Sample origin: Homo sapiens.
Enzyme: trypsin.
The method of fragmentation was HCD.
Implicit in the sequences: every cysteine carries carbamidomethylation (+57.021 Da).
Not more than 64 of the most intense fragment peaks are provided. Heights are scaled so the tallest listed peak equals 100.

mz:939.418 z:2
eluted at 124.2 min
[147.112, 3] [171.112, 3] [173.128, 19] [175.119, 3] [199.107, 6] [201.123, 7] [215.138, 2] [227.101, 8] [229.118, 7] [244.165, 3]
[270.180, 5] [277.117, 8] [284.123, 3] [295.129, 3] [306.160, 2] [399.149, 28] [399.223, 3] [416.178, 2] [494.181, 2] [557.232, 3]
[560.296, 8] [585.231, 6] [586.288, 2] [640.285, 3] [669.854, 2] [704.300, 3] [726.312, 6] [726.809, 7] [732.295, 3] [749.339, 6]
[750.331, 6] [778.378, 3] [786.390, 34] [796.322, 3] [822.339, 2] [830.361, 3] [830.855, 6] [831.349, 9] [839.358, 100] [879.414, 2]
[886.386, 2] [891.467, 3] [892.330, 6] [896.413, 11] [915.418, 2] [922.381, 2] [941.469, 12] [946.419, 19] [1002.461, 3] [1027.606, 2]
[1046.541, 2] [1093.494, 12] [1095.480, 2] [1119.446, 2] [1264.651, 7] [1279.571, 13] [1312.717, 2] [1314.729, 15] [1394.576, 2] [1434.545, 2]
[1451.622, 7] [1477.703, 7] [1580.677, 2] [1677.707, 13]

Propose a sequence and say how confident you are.
1. TVPEGDWFCPECRPK (prob. 99%)

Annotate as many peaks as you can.
147.112 y1
173.128 a2
199.107 internal-PE-CO
201.123 b2
227.101 internal-PE
244.165 y2
270.180 a3
284.123 internal-PEG
399.149 internal-PEGD
494.181 internal-WFC
560.296 y4
585.231 internal-PEGDW
640.285 y9(2+)
726.312 y11(2+)
726.809 y11(2+) iso1
732.295 internal-PEGDWF
786.390 y6
830.361 y13-H2O(2+)
839.358 y13(2+)
946.419 y7
1093.494 y8
1279.571 y9
1451.622 y11
1677.707 y13

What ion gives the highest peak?
Peak at m/z 839.358, assigned y13(2+): the last 13 residues (PEGDWFCPECRPK), charge 2+.